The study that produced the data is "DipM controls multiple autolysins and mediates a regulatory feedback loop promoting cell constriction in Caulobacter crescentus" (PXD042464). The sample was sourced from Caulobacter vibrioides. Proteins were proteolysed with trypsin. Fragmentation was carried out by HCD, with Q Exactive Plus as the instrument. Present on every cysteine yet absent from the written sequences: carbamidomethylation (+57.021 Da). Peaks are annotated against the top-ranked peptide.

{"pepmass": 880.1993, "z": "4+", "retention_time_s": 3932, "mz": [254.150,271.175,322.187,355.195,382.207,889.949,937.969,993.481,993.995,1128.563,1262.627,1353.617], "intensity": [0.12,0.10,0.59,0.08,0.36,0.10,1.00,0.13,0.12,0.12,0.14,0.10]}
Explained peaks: 322.187 is y2 +FR; 1353.617 is y11; 937.969 is y16++; 1128.563 is y20++; 1262.627 is b11; 993.481 is y17-NH3++; 254.150 is int PGV; 355.195 is int PEK; 382.207 is int PGVQ
Assignment: NAPEKLFVTDFPGVQPPTLITSDHEAIYDFR
P(correct): 0.60